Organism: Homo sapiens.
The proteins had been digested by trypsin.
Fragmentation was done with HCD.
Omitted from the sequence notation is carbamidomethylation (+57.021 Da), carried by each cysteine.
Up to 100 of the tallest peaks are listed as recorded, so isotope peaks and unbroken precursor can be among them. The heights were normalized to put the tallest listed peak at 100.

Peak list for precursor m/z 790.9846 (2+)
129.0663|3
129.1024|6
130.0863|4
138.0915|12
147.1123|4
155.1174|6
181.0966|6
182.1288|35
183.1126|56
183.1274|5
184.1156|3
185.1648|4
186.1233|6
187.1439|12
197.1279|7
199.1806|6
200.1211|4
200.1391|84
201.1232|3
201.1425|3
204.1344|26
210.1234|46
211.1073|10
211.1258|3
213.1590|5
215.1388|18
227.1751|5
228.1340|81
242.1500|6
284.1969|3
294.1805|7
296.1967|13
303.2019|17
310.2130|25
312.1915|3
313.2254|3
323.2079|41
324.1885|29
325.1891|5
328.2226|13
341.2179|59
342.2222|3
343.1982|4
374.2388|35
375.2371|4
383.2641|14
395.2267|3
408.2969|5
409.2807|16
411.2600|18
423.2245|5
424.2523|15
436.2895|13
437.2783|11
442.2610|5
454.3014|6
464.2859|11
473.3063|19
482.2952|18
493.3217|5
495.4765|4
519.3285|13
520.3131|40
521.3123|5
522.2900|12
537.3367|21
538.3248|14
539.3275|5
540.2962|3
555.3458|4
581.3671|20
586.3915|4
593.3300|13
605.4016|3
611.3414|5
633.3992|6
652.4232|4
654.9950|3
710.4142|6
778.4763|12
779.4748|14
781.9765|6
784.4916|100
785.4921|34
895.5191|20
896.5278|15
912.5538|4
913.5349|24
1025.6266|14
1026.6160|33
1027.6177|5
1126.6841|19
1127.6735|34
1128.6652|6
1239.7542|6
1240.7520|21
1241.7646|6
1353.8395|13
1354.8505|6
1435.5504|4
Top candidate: QVILTLQ(deam)PTLVAVGK (confidence 0.99)
PTMs: deamidation on Q7
Elemental formula: C73H129N17O21
Mass error: -0.2 ppm
Backbone bonds with an ion: 12 of 14
Organism: Homo sapiens
Interpreted peaks: y1-H2O at 129.1024, y1-NH3 at 130.0863, y1 at 147.1123, int(VI-CO) at 185.1648, y2-H2O at 186.1233, int(LT-CO) at 187.1439, int(LT-H2O) at 197.1279, int(IL-CO) at 199.1806, a2 at 200.1391, a2 isotope at 201.1425, y2 at 204.1344, b2-H2O at 210.1234, b2-NH3 at 211.1073, b2-H2O isotope at 211.1258, int(VI) at 213.1590, int(LT) at 215.1388, int(IL) at 227.1751, b2 at 228.1340, int(LVA) at 284.1969, int(PTL-H2O) at 294.1805, y3 at 303.2019, int(ILT-H2O) at 310.2130, int(PTL) at 312.1915, a3 at 313.2254, b3-H2O at 323.2079, b3-NH3 at 324.1885, b3-NH3 isotope at 325.1891, int(ILT) at 328.2226, b3 at 341.2179, b3 isotope at 342.2222, y4 at 374.2388, int(LVAV) at 383.2641, int(PTLV) at 411.2600, b4-H2O at 436.2895, b4-NH3 at 437.2783, b4 at 454.3014, y5 at 473.3063, int(PTLVA) at 482.2952, b5-H2O at 537.3367, b5-NH3 at 538.3248, b5-NH3 isotope at 539.3275, b5 at 555.3458, int(PTLVAV) at 581.3671, y6 at 586.3915, precursor-H2O^2+ at 781.9765, y8 at 784.4916, y8 isotope at 785.4921, y9-H2O at 895.5191, y9-H2O isotope at 896.5278, y9 at 913.5349, y10 at 1026.6160, y10 isotope at 1027.6177, y11 at 1127.6735, y12 at 1240.7520, y12 isotope at 1241.7646, y13 at 1353.8395, y13 isotope at 1354.8505